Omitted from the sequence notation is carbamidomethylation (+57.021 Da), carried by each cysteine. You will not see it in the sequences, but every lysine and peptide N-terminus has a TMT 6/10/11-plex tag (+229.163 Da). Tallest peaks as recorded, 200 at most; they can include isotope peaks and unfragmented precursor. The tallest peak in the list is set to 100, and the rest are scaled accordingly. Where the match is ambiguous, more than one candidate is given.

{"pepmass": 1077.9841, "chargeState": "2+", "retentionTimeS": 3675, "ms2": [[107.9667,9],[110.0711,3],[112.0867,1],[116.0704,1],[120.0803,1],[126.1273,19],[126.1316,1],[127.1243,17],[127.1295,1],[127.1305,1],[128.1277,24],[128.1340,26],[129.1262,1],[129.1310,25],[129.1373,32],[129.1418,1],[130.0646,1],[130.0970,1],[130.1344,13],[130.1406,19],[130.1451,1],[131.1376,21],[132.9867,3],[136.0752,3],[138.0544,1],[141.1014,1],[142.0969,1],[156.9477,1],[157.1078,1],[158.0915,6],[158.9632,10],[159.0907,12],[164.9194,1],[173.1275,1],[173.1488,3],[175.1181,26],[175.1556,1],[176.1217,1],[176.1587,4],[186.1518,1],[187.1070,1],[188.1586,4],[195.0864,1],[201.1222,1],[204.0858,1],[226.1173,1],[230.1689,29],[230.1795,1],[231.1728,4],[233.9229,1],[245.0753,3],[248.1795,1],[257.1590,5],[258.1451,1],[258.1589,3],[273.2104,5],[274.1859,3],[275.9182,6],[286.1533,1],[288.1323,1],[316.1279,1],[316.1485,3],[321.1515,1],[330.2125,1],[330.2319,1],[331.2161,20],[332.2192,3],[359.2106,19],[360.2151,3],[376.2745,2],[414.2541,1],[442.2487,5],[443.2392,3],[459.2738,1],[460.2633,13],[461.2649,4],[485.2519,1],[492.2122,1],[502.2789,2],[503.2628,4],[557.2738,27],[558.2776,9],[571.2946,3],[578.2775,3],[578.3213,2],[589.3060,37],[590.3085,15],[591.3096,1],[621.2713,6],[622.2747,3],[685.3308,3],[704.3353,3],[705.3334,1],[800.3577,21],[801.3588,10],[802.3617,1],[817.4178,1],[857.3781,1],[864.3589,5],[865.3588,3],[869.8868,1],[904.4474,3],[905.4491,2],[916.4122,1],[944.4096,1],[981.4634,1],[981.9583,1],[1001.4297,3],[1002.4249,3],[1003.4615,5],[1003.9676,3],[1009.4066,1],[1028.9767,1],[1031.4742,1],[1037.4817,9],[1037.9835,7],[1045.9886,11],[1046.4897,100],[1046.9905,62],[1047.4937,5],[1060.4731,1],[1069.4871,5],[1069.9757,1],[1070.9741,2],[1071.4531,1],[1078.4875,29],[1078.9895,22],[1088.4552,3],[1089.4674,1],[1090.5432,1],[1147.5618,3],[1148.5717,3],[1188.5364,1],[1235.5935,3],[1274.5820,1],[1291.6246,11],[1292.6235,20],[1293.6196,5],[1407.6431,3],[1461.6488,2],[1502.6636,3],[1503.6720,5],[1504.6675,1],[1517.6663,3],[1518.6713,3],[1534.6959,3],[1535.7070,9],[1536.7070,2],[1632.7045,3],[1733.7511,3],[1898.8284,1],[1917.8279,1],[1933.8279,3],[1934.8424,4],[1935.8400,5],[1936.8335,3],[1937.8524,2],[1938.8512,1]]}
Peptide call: EM(+15.99)DQDGSGSVSLDEWVR (90%)
Mods: oxidation on M2 | Molecular formula: C86[13C]4H140N23[15N]O35S | Precursor error: -9.4 ppm | Explained intensity: 57% | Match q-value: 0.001 | From protein: Diacylglycerol kinase alpha (Dgka, O88673) | Protein positions: 167-183 | Taxon: Mus musculus | Measured neutral mass: 2153.954 Da | Order not shown by the fragments: M2-D3, Q4-D5, G6-S7, S9-V10
Explained peaks: 175.1181 [y1 +R], 274.1859 [y2 +V], 460.2633 [y3 +W], 589.3060 [y4 +E], 704.3353 [y5 +D], 817.4178 [y6 +L], 904.4474 [y7 +S], 1090.5432 [y9 +SV], 1147.5618 [y10 +G], 1291.6246 [y12 +GS], 1534.6959 [y14 +QD], 359.2106 [b1 +E], 621.2713 [b3 +M(+15.99)D], 864.3589 [b5 +QD], 157.1078 [y1-H2O], 158.0915 [y1-NH3], 257.1590 [y2-NH3], 443.2392 [y3-NH3], 571.2946 [y4-H2O], 1274.5820 [y12-NH3], 1517.6663 [y14-NH3], 1632.7045 [y15-NH3], 442.2487 [b2-CH4SO], 557.2738 [b3-CH4SO], 685.3308 [b4-CH4SO], 800.3577 [b5-CH4SO], 857.3781 [b6-CH4SO], 944.4096 [b7-CH4SO], 1001.4297 [b8-CH4SO], 1502.6636 [b13-CH4SO], 331.2161 [a1], 1045.9886 [precursor-CH4SO++], 1069.4871 [precursor-NH3++], 316.1485 [internal-SLD], 112.0867 [imm R-NH3], 159.0907 [imm W], 230.1689 [intact tag], 126.1273 [reporter], 126.1316 [reporter], 127.1243 [reporter], 127.1295 [reporter], 127.1305 [reporter], 128.1277 [reporter], 128.1340 [reporter], 129.1262 [reporter], 129.1310 [reporter], 129.1373 [reporter], 129.1418 [reporter], 130.1344 [reporter], 130.1406 [reporter], 130.1451 [reporter], 131.1376 [reporter], 176.1217 [y1 iso1], 231.1728 [intact tag iso1], 332.2192 [a1 iso1], 360.2151 [b1 iso1], 461.2649 [y3 iso1], 558.2776 [b3-CH4SO iso1], 590.3085 [y4 iso1], 591.3096 [y4 iso2], 622.2747 [b3 iso1], 705.3334 [y5 iso1], 801.3588 [b5-CH4SO iso1], 802.3617 [b5-CH4SO iso2], 865.3588 [b5 iso1], 905.4491 [y7 iso1], 1002.4249 [b8-CH4SO iso1], 1148.5717 [y10 iso1], 1518.6713 [y14-NH3 iso1]

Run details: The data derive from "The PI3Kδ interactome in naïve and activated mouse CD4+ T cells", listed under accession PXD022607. Sample origin: Mus musculus. Conditions of this sample: material: CD4+ T cell blasts; extract: streptavidin affinity purification; mixed: p110δ-AviTag vs control pull-down, unstimulated vs TCR-stimulated. Enzymatic digestion was performed using trypsin. For these measurements the instrument was Q Exactive Plus and fragmentation was done by HCD.